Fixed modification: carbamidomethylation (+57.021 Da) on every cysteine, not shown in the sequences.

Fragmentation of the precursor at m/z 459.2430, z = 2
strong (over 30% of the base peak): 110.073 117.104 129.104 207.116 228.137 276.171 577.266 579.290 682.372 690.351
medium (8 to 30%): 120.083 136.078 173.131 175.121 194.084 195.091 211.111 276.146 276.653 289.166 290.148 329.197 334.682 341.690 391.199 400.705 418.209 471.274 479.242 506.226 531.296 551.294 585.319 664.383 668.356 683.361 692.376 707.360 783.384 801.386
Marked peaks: 175.121 [y1], 276.171 [y2], 391.199 [y3], 506.226 [y4], 577.266 [y5], 690.351 [y6], 228.137 [b2], 801.386 [y7-NH3], 400.705 [y7-H2O++], 211.111 [b2-NH3]
Possible sequences:
* VQIADDTR (0.99)
Modified residues: none; Formula: C37H64N12O15; Theoretical neutral mass: 916.4614 Da; Error: +10.9 ppm; Share of listed intensity explained: 39%; Bonds covered: 6 of 7; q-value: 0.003; Cleavage: one end was not made by the enzyme; Residues whose order the peaks leave open: V1-Q2

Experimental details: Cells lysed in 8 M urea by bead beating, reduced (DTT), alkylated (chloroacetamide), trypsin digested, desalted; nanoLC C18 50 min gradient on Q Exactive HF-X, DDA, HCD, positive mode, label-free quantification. Sample details: material: bacterial cells; medium: meat simulation medium; time: exponential growth phase. Protease used: trypsin. Acquired on Q Exactive HF-X with HCD.